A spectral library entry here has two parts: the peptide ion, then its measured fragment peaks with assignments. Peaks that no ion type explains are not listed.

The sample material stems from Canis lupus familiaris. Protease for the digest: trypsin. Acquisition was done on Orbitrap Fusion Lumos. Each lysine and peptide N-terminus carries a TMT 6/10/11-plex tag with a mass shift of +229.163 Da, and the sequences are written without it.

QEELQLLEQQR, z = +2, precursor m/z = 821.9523
mz:101.071 ab:6 "Imm-Q"
mz:158.092 ab:8 "y_1-NH3"
mz:175.119 ab:46 "y_1"
mz:230.170 ab:90 "whole tag"
mz:242.150 ab:10 "int LQ"
mz:257.124 ab:8 "int QQ"
mz:286.151 ab:16 "y_2-NH3"
mz:303.177 ab:9 "y_2"
mz:330.234 ab:29 "a_1"
mz:355.233 ab:6 "int LQL"
mz:358.229 ab:40 "b_1"
mz:371.192 ab:6 "int ELQ"
mz:414.211 ab:13 "y_3-NH3"
mz:431.236 ab:52 "y_3"
mz:459.278 ab:16 "a_2"
mz:487.272 ab:37 "b_2"
mz:543.252 ab:7 "y_4-NH3"
mz:560.278 ab:14 "y_4"
mz:588.319 ab:15 "a_3"
mz:616.315 ab:80 "b_3"
mz:673.365 ab:17 "y_5"
mz:701.404 ab:10 "a_4"
mz:729.399 ab:53 "b_4"
mz:786.447 ab:20 "y_6"
mz:812.944 ab:15 "precursor-H2O++"
mz:813.438 ab:33 "precursor-NH3++"
mz:829.463 ab:14 "a_5"
mz:857.459 ab:100 "b_5"
mz:914.505 ab:29 "y_7"
mz:942.547 ab:9 "a_6"
mz:970.543 ab:70 "b_6"
mz:1027.593 ab:42 "y_8"
mz:1055.632 ab:7 "a_7"
mz:1083.626 ab:28 "b_7"
mz:1138.620 ab:9 "y_9-H2O"
mz:1156.634 ab:37 "y_9"
mz:1212.674 ab:27 "b_8"
mz:1267.668 ab:8 "y_10-H2O"
mz:1285.678 ab:44 "y_10"
mz:1340.727 ab:6 "b_9"
mz:1451.761 ab:5 "b_10-NH3"
P(correct): 0.99

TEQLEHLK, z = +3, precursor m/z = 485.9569
mz:101.070 ab:4 "Imm-Q"
mz:102.055 ab:7 "Imm-E"
mz:110.071 ab:60 "Imm-H"
mz:223.155 ab:8 "int HL-CO"
mz:230.170 ab:45 "whole tag"
mz:251.149 ab:9 "int HL"
mz:331.217 ab:7 "b_1"
mz:376.276 ab:90 "y_1"
mz:432.263 ab:5 "a_2"
mz:460.260 ab:36 "b_2"
mz:479.954 ab:8 "precursor-H2O+++"
mz:484.256 ab:17 "b_6++"
mz:489.359 ab:100 "y_2"
mz:560.323 ab:14 "a_3"
mz:588.319 ab:93 "b_3"
mz:626.419 ab:52 "y_3"
mz:673.409 ab:9 "a_4"
mz:701.403 ab:45 "b_4"
mz:737.447 ab:9 "y_4-H2O"
mz:755.459 ab:7 "y_4"
mz:802.450 ab:12 "a_5"
mz:830.446 ab:63 "b_5"
P(correct): 0.99